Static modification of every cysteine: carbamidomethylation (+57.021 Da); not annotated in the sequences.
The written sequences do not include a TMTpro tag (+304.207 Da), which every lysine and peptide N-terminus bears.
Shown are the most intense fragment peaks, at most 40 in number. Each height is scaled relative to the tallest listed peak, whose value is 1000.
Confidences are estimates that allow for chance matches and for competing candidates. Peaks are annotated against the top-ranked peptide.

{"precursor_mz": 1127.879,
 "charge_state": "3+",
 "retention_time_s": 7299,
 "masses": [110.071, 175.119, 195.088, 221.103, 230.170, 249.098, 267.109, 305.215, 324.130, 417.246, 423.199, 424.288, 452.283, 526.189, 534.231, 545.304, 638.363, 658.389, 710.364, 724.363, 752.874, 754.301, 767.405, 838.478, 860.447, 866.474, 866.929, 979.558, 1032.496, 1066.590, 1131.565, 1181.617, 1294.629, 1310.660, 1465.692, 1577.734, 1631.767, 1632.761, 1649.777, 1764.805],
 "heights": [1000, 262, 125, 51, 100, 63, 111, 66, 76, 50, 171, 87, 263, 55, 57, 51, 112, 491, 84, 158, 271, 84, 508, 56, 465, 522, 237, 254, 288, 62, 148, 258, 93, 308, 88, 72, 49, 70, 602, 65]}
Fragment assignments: y1+ +R at 175.119, y3+ +LE at 417.246, y4+ +Q at 545.304, y5+ +L at 658.389, y7+ +SD at 860.447, y9+ +GD at 1032.496, y10+ +V at 1131.565, y11+ +Y at 1294.629, y13+ +GN at 1465.692, y15+ +PS at 1649.777, y16+ +D at 1764.805, b1+ +F at 452.283, b2+ +W at 638.363, b3+ +E at 767.405, b4+ +V at 866.474, b5+ +I at 979.558, b6+ +S at 1066.590, b7+ +D at 1181.617, b8+ +E at 1310.660, b9++ +H at 724.363, b10++ +G at 752.874, b12++ +ID at 866.929, y15-H2O+ at 1631.767, y15-NH3+ at 1632.761, a1+ at 424.288, a4+ at 838.478, int(HG) at 195.088, int(EH-H2O) at 249.098, int(EH) at 267.109, int(EHG) at 324.130, int(HGID) at 423.199, immonium H at 110.071, cleaved tag at 305.215
Leading candidate: FWEVISDEHGIDPSGNYVGDSDLQLER
ID confidence: 99%
Mods: only the fixed ones
Elemental formula: C143[13C]7H222N36[15N]2O51
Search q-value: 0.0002
From protein: Tubulin beta-3 chain (TUBB3, Q13509)
Location: 20-46
Protein's organism: Homo sapiens
Precursor neutral mass: 3380.615 Da
Stretches of unproven order: P13-S14, G15-N16, G19-D20, S21-D22, L25-E26

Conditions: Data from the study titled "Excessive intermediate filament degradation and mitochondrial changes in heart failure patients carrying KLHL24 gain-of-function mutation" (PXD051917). The sample is from Homo sapiens. The sample was digested using trypsin. Peptides were fragmented with HCD and the spectra were recorded on Orbitrap Exploris 480.